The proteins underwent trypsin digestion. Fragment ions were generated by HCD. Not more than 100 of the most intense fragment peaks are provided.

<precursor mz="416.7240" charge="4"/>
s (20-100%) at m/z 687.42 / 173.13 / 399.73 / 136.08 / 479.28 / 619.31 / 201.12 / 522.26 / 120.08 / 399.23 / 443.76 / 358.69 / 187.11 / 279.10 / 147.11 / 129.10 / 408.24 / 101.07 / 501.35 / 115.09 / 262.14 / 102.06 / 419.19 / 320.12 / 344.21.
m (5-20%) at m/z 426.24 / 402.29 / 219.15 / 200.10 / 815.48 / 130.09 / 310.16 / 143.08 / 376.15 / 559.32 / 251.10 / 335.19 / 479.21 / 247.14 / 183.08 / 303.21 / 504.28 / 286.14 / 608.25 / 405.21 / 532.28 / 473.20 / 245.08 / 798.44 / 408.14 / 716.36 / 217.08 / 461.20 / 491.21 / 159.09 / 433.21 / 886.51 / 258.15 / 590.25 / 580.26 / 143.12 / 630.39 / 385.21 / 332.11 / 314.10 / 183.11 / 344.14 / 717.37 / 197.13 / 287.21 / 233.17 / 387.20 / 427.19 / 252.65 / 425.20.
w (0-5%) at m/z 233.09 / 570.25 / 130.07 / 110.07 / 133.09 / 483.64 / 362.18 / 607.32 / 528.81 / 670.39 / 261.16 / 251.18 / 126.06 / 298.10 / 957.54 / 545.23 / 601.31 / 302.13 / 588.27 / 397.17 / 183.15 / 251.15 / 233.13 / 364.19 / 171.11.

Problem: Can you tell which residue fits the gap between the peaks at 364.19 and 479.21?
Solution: They sit 115.02 apart, and that matches aspartate (D) (residue mass 115.03).

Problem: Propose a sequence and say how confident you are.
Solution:
1. SLYDEVAAQGEVVRK (very strong, 99%)

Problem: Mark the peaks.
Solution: [(101.07, "imm(Q)"), (102.06, "imm(E)"), (115.09, "internal-AA-CO"), (129.10, "y1-H2O+"), (130.09, "y1-NH3+"), (136.08, "imm(Y)"), (143.08, "internal-AA"), (143.12, "internal-VA-CO"), (147.11, "y1+"), (171.11, "internal-VA"), (173.13, "a2+"), (183.11, "b2-H2O+"), (200.10, "internal-AQ"), (201.12, "b2+"), (217.08, "internal-DE-CO"), (245.08, "internal-DE"), (251.10, "internal-YD-CO"), (251.18, "y4++"), (279.10, "internal-YD"), (286.14, "internal-GEV"), (303.21, "y2+"), (344.14, "internal-DEV"), (344.21, "y6++"), (364.19, "b3+"), (385.21, "internal-GEVV"), (399.23, "y7-H2O++"), (399.73, "y7-NH3++"), (402.29, "y3+"), (408.14, "internal-YDE"), (408.24, "y7++"), (443.76, "y8++"), (461.20, "b4-H2O+"), (479.21, "b4+"), (479.28, "y9++"), (501.35, "y4+"), (528.81, "y10++"), (580.26, "a5+"), (590.25, "b5-H2O+"), (608.25, "b5+"), (630.39, "y5+"), (670.39, "y6-NH3+"), (687.42, "y6+"), (798.44, "y7-NH3+"), (815.48, "y7+"), (886.51, "y8+"), (957.54, "y9+")]

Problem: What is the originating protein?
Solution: Bifunctional glutamate/proline--tRNA ligase (EPRS1, P07814), residues 825 to 839.